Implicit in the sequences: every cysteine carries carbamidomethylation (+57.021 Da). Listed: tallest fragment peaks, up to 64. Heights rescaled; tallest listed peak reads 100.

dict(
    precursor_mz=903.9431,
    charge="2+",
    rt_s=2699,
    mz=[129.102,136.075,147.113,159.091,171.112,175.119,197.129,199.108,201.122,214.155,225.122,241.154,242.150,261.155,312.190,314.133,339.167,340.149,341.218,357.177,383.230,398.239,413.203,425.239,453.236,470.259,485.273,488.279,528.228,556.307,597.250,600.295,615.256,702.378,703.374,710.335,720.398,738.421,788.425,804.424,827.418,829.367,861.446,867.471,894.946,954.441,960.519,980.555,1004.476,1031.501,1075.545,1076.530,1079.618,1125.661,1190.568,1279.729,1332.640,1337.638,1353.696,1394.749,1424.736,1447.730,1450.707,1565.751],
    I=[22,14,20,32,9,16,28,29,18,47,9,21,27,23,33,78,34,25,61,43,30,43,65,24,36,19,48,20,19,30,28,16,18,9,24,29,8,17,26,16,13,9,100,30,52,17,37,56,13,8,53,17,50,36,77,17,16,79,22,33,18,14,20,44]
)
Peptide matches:
1) QLDLFDDVGTFASGPPK	good
Chemical formula: C82H123N19O27 | Precursor mass error: -6.6 ppm | Bonds covered: 14 of 16 | Observed mass: 1805.872 Da | Residues whose order the peaks leave open: Q1-L2
Interpreted peaks: y1-H2O = 129.102, y1 = 147.113, a2 = 214.155, b2-NH3 = 225.122, b2 = 242.150, b3-H2O = 339.167, b3-NH3 = 340.149, y3 = 341.218, b3 = 357.177, y4 = 398.239, b4-NH3 = 453.236, b4 = 470.259, y5 = 485.273, y6 = 556.307, b5-NH3 = 600.295, y7 = 703.374, y8 = 804.424, b7-H2O = 829.367, y9 = 861.446, p-H2O(2+) = 894.946, y10 = 960.519, y11 = 1075.545, y12 = 1190.568, y13 = 1337.638, y14 = 1450.707, y15 = 1565.751

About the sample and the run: The biological source of the sample is Homo sapiens. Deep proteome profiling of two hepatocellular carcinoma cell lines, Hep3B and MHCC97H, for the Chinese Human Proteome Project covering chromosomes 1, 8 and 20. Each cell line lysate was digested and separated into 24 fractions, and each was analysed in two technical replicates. The sample: run type: fraction series; strain: Hep3B; material: cells; health: hepatocellular carcinoma; method: Q Exactive, data-dependent LC-MS/MS; fraction: fraction 7. Fragmentation = HCD.